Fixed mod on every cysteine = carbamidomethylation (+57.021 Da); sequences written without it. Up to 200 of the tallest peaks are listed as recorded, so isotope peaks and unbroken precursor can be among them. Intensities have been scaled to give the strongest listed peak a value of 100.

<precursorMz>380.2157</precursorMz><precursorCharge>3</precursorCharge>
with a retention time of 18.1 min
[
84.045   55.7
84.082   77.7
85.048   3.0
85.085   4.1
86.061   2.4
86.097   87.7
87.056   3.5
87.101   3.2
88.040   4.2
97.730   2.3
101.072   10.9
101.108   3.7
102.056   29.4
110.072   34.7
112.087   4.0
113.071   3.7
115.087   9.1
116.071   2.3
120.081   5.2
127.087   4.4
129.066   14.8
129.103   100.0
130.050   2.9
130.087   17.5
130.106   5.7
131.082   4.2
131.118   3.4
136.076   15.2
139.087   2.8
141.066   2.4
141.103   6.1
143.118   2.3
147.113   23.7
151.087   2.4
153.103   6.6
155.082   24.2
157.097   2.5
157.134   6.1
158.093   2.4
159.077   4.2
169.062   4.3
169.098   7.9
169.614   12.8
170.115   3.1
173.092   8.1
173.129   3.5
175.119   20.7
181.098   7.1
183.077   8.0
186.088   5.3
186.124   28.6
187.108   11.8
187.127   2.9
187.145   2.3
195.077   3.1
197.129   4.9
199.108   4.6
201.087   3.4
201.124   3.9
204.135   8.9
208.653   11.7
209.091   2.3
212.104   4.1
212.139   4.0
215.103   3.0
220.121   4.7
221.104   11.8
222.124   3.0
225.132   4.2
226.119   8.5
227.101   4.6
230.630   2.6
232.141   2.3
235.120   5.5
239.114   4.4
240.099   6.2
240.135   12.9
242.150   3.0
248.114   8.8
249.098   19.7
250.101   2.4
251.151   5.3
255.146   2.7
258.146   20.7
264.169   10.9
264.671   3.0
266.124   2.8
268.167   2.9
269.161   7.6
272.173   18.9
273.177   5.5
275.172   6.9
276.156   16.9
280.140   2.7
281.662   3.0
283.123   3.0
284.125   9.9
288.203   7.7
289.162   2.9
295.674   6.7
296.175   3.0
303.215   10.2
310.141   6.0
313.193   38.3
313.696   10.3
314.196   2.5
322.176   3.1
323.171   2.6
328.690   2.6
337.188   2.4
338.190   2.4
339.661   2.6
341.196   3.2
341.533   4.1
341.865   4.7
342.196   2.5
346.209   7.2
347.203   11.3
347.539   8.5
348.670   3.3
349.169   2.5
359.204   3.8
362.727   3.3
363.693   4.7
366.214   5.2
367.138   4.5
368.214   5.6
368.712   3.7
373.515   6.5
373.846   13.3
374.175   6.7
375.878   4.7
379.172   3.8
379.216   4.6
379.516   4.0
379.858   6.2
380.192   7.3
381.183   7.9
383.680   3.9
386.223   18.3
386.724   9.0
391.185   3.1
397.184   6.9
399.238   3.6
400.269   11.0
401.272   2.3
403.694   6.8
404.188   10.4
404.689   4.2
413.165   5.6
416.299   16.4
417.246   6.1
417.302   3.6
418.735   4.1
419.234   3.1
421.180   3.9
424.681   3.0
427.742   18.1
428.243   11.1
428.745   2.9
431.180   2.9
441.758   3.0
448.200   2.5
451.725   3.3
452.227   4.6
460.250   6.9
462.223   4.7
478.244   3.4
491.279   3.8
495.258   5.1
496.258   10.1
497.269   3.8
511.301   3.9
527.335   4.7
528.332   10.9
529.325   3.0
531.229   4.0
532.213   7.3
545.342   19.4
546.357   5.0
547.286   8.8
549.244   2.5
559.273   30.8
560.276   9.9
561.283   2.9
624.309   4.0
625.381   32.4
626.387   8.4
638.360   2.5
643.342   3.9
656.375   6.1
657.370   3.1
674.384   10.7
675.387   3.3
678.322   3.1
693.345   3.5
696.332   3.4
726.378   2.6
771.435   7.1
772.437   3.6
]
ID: QQGTVPQKPR (90%)
PTMs: none
Chemical formula: C48H83N17O15
Theoretical neutral mass: 1137.6255 Da
Error: -0.2 ppm
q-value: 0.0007
Protein: Polymerase delta-interacting protein 3 (Poldip3, Q8BG81)
Protein positions: 103-112
Precursor neutral mass: 1137.625 Da
Residues the ladder does not order: Q1-T4
Annotated peaks:
84.082: immonium K-17
84.045: immonium Q-17
313.193: y5^2
625.381: y5
175.119: y1
272.173: y2
400.269: y3
528.332: y4
101.072: a1
313.696: y5^2 M+1
496.258: b5-18
626.387: y5 M+1
397.184: b4-18
240.099: b2-17
273.177: y2 M+1
239.114: b2-18
85.085: immonium K-17 M+1
112.087: immonium R-17
511.301: y4-17
101.108: immonium K
362.727: y6^2
85.048: immonium Q-17 M+1
255.146: y2-17
314.196: y5^2 M+2
158.093: y1-17
401.272: y3 M+1
Looks chimeric with: EAIQHPADEK/3 at m/z 379.86, with y1 147.113, b2 201.087, y2 276.156, y3 391.185, y4 462.223, y5 559.273, y6 696.332

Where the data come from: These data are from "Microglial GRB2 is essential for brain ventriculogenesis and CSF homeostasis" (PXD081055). The sample derives from Mus musculus. The digest was prepared with trypsin. MS instrument: Q Exactive Plus | fragmentation: HCD.